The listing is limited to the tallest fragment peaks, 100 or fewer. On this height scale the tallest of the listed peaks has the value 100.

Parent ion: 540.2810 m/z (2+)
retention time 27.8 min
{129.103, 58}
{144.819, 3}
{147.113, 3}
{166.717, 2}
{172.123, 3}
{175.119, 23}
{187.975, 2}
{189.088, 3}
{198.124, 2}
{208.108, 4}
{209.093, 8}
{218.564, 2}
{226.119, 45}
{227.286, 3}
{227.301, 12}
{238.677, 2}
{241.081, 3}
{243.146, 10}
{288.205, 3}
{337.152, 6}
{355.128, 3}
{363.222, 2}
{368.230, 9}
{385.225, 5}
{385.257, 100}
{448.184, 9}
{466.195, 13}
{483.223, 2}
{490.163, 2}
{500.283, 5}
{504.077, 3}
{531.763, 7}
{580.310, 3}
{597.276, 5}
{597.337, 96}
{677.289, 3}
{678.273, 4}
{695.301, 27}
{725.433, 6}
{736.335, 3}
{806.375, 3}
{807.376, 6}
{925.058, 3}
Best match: [Glu->pyro-Glu]-EENKPDPLR (confidence 40%)
Marked peaks: y1 (175.119) | y2 (288.205) | y3 (385.257) | y4 (500.283) | y5 (597.337) | y6 (725.433) | y6²⁺ (363.222) | b2 (241.081) | b3 (355.128) | b4 (483.223) | b6 (695.301) | y3-NH3 (368.230) | y5-NH3 (580.310) | b4-NH3 (466.195) | b6-H2O (677.289) | b6-NH3 (678.273) | precursor-NH3²⁺ (531.763) | NK internal (243.146)

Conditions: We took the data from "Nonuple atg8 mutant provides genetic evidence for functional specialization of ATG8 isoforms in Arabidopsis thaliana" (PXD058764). Origin (species): Arabidopsis thaliana. Sample conditions: strain: Col-0; material: seedlings, 7-day-old; extract: streptavidin pull-down of biotinylated proteins, on-bead trypsin digest. Cleaved with trypsin. The measurements used Orbitrap Exploris 480 as the mass spectrometer and HCD for fragmentation.